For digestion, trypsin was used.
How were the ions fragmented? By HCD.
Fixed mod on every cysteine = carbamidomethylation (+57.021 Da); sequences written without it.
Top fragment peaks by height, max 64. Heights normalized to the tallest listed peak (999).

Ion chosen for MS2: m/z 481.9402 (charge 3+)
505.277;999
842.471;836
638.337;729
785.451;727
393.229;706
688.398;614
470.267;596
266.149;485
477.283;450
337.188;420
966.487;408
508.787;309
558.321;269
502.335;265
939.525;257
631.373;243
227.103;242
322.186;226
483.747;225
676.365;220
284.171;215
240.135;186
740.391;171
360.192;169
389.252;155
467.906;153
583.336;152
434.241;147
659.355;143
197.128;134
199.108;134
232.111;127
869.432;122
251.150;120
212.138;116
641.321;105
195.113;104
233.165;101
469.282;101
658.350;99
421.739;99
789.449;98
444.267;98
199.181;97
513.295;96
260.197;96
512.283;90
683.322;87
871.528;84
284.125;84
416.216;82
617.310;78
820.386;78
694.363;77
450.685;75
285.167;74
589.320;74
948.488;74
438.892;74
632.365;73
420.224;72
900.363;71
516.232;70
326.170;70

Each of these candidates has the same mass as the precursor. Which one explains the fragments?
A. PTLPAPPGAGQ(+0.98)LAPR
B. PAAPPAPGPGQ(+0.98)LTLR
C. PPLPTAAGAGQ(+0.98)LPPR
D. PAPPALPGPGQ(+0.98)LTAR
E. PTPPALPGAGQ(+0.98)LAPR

PAAPPAPGPGQ(+0.98)LTLR, candidate B. Matched b and y fragment ions: 2 for A, 15 for B, 2 for C, 3 for D and 2 for E.

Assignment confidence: very strong, 99%
Labelled peaks:
ion	m/z
internal-PP	195.113
a3	212.138
b3	240.135
internal-APP	266.149
internal-PGQ(+0.98)	284.125
b4	337.188
y3	389.252
y7(2+)	393.229
internal-PPAPG	420.224
y8(2+)	421.739
b5	434.241
y9(2+)	470.267
a6	477.283
y4	502.335
b6	505.277
y5	631.373
b8	659.355
y6	688.398
y7	785.451
y8	842.471
y9	939.525